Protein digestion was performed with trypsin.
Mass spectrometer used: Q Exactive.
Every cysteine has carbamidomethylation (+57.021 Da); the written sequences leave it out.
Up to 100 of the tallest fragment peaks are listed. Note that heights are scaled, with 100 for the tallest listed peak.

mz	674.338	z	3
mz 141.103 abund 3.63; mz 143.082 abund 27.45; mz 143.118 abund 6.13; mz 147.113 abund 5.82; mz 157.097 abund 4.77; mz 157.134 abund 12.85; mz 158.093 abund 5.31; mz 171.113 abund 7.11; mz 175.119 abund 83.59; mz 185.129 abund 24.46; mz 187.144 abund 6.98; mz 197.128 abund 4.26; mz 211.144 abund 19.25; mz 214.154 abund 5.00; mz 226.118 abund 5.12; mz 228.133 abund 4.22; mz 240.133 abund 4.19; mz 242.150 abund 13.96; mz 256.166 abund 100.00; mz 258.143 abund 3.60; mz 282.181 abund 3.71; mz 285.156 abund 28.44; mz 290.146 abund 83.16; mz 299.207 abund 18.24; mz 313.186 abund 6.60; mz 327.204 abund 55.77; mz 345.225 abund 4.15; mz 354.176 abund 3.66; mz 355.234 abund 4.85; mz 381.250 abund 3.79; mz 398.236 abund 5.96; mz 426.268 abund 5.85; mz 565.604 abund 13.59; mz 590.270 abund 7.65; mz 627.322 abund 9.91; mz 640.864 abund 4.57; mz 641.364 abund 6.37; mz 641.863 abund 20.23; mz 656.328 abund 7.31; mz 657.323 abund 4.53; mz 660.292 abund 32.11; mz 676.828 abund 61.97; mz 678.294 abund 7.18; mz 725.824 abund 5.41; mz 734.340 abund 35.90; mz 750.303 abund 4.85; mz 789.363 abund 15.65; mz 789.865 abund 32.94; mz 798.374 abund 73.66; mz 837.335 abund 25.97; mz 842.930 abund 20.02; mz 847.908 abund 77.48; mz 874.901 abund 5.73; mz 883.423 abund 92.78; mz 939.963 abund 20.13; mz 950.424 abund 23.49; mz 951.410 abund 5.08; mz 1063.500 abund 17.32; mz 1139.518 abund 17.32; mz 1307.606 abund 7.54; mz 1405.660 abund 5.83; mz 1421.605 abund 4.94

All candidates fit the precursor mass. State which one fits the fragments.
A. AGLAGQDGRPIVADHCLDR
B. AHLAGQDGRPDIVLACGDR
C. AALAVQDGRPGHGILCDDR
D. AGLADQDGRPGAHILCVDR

C
b and y ions matched to peaks: 4 for A, 2 for B, 14 for C and 4 for D.

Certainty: very strong
Fragment assignments: 143.08 b2, 143.12 internal AV-28, 157.13 internal AL-28, 158.09 y1-17, 171.11 internal AV, 175.12 y1, 185.13 internal AL, 228.13 internal VQ, 256.17 b3, 290.15 y2, 299.21 a4, 327.20 b4, 355.23 internal ALAV, 426.27 b5, 676.83 y12^2+, 678.29 y5, 725.82 y13-17^2+, 734.34 y13^2+, 789.36 y14-18^2+, 789.87 y14-17^2+, 798.37 y14^2+, 847.91 y15^2+, 874.90 y16-17^2+, 883.42 y16^2+, 939.96 y17^2+, 1139.52 y10